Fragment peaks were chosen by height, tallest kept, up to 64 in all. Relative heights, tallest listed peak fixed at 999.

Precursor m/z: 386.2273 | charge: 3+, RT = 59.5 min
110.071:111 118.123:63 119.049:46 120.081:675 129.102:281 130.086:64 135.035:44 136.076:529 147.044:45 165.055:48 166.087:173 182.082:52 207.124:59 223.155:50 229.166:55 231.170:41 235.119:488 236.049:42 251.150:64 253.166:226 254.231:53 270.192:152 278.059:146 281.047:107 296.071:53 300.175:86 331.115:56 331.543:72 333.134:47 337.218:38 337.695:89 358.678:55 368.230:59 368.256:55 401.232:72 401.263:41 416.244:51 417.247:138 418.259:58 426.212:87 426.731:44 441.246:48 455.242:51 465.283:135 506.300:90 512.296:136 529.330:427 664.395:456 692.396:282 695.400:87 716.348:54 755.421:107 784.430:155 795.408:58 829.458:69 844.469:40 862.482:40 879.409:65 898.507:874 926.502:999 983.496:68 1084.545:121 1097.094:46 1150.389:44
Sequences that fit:
  LRMKYPHLV (confidence 99%)
PTMs: none
Calculated mass: 1155.6587 Da
Bonds covered: 6 of 8
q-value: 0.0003
Neutral mass: 1155.660 Da
Residues whose order the peaks leave open: L1-R2, L8-V9
Peaks accounted for: 110.071 is immonium H, 136.076 is immonium Y, 231.170 is y2, 253.166 is b2-NH3, 270.192 is b2, 337.695 is b5-H2O²⁺, 368.230 is y3, 401.232 is b3, 416.244 is internal RMK, 455.242 is b7-NH3²⁺, 465.283 is y4, 512.296 is b4-NH3, 529.330 is b4, 664.395 is a5, 692.396 is b5, 898.507 is a7, 926.502 is b7

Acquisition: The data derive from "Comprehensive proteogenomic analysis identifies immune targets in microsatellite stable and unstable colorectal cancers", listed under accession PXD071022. Sample origin: Homo sapiens. Recorded for this sample: material: primary tumor tissue (colon); clinical group: colorectal adenocarcinoma; extract: HLA class I peptides (W6/32 immunoprecipitation). Proteolytic digestion was not part of the sample preparation. Spectra were acquired on Orbitrap Ascend.